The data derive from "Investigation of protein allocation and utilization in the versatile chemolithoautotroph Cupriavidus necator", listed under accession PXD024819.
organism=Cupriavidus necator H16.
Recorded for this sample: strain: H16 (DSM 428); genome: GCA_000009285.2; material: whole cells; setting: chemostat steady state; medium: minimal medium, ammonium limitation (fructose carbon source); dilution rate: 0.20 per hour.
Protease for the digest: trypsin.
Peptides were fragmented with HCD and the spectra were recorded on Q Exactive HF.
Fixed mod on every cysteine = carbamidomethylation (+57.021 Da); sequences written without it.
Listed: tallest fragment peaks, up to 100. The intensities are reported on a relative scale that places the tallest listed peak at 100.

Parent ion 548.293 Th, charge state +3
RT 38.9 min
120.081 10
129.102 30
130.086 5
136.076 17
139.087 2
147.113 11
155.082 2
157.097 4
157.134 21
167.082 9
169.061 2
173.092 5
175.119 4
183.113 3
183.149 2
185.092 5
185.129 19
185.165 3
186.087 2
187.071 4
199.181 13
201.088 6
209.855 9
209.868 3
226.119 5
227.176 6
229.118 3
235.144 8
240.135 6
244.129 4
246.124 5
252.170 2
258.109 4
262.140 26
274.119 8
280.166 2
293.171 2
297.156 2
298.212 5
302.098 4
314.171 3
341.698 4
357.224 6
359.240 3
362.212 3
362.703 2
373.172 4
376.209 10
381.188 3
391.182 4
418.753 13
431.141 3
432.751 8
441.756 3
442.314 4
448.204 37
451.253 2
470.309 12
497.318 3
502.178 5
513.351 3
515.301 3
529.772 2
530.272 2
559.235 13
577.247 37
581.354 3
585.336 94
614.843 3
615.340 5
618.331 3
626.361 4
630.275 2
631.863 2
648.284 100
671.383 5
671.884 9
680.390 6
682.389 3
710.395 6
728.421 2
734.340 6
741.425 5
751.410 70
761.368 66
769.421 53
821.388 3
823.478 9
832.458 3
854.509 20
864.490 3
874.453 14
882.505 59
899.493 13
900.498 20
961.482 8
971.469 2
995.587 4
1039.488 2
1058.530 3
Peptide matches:
* RVTIDPSLLAEGEDK - near certain
Modified residues: none; Molecular formula: C70H119N19O26; Monoisotopic mass: 1641.8574 Da; Matched intensity: 80%; Cleavages seen: 12 of 14; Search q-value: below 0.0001; Precursor neutral mass: 1641.857 Da; Stretches of unproven order: R1-T3
Matched peaks:
y6+	648.28
b5+	585.34
b7-H2O+	751.41
y7+	761.37
b8+	882.51
b7+	769.42
y5+	577.25
y4+	448.20
y1-H2O+	129.10
y2+	262.14
LA-CO internal	157.13
a8+	854.51
LA internal	185.13
y8+	874.45
y5-H2O+	559.24
LL-CO internal	199.18
b4+	470.31
y1+	147.11
b7-H2O++	376.21
b2-NH3++	120.08
PS-H2O internal	167.08
y9+	961.48
b8-H2O++	432.75
AE internal	201.09
LL internal	227.18
b3+	357.22
LLA internal	298.21
AE-CO internal	173.09
PS internal	185.09
y1-NH3+	130.09
a7+	741.43
y3+	391.18
AEG internal	258.11
y3-H2O+	373.17
GED internal	302.10
PS-CO internal	157.10
b9+	995.59
b6++	341.70
EG internal	187.07
y2-H2O+	244.13
a4+	442.31
b6+	682.39
b8-H2O+	864.49
b12-NH3++	618.33
EGED internal	431.14
ID internal	229.12
b8++	441.76
y7++	381.19
y10+	1058.53
LAE internal	314.17
EG-H2O internal	169.06
y10++ M+1	530.27
y6-H2O+	630.28
y10++	529.77
b5++	293.17